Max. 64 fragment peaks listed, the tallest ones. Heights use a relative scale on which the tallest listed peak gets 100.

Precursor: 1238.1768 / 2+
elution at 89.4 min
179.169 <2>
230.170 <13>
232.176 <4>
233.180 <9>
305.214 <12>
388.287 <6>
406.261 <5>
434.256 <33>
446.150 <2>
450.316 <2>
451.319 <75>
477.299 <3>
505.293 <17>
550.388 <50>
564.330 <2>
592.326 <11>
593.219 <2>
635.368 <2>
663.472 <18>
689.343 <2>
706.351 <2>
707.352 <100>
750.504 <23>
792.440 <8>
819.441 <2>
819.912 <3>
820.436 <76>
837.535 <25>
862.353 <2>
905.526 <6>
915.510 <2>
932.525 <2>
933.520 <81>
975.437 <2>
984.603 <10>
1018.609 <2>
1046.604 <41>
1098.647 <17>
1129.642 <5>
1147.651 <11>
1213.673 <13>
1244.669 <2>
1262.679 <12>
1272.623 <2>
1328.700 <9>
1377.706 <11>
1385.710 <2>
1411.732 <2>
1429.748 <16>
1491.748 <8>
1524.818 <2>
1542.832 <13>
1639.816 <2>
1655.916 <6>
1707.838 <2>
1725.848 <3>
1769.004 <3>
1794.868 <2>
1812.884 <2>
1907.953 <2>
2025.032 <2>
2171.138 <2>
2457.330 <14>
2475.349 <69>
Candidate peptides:
- (tmtpro)-EASDIILTDDNFSSIVK(tmtpro) | 0.99
PTMs: a TMTpro tag on the N-terminus and a TMTpro tag on K17 | Monoisotopic mass: 2474.3401 Da | Mass error: -0.4 ppm | Matched intensity: 92% | Protein: Plasma membrane calcium-transporting ATPase 2 (Atp2b2, P11506) | Protein positions: 847-863 | Species: Rattus norvegicus | Measured neutral mass: 2474.339 Da
Peak assignments: 451.319 y1, 550.388 y2, 663.472 y3, 750.504 y4, 837.535 y5, 984.603 y6, 1098.647 y7, 1213.673 y8, 1328.700 y9, 1429.748 y10, 1542.832 y11, 1655.916 y12, 1769.004 y13, 434.256 b1, 505.293 b2, 592.326 b3, 707.352 b4, 820.436 b5, 933.520 b6, 1046.604 b7, 1147.651 b8, 1262.679 b9, 1377.706 b10, 1491.748 b11, 1725.848 b13, 1812.884 b14, 2025.032 b16, 1411.732 y10-18, 1524.818 y11-18, 689.343 b4-18, 915.510 b6-18, 1129.642 b8-18, 1244.669 b9-18, 1707.838 b13-18, 1794.868 b14-18, 1907.953 b15-18, 406.261 a1, 477.299 a2, 564.330 a3, 792.440 a5, 905.526 a6, 1018.609 a7, 2475.349 prec, 446.150 int TDDN, 305.214 tag ion

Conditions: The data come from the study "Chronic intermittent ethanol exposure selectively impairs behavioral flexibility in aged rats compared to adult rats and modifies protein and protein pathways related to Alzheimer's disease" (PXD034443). The sample comes from Rattus norvegicus. Experimental condition: material: hippocampus; time: aged (70 weeks old at start); tmt mix: ethanol gavage and water gavage rats; fraction: 20. Digestion of the proteins employed trypsin. The measurements were made on Q Exactive HF.